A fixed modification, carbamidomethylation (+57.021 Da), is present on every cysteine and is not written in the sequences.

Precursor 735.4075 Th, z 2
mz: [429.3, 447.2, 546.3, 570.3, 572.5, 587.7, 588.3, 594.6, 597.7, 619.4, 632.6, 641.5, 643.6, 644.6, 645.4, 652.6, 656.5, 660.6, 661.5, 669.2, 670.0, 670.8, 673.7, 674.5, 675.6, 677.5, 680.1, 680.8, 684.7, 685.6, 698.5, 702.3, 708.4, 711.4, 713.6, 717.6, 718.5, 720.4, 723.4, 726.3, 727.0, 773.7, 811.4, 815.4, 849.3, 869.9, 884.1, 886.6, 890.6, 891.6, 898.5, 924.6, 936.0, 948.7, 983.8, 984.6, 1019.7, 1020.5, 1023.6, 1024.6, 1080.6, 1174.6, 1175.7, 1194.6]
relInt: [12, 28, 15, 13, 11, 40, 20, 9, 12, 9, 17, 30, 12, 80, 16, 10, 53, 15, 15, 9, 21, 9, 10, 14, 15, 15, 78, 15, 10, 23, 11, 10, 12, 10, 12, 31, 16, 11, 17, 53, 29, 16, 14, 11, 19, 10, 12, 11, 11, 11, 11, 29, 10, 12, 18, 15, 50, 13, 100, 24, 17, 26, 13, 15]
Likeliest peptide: NLQEVARIVGNSGL 99%
PTMs: none; Molecular formula: C62H108N20O21; Error: +0.4 ppm; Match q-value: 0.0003; Source protein: Lysosomal protective protein (CTSA, P10619); Residues: 259-272; Precursor neutral mass: 1468.800 Da; Order not fixed by the main ion series: N1-V5, G13-L14
Annotated peaks: 1023.6: b9 | 726.3: prec-H2O++ | 641.5: b12++ | 924.6: b8 | 447.2: y5 | 1024.6: b9 isotope | 1080.6: b10 | 546.3: y6 | 1194.6: b11 | 811.4: b7 | 429.3: y5-H2O | 815.4: y8 | 886.6: y9

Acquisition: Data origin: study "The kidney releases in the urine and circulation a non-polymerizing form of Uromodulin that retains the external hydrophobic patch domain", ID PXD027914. The biological material was derived from Homo sapiens. Conditions of this sample: method: Orbitrap Fusion Lumos, chymotrypsin digest, CID. Proteins were proteolysed with chymotrypsin. Tandem mass spectra were obtained by CID. Fragment tolerance: 0.5 m/z.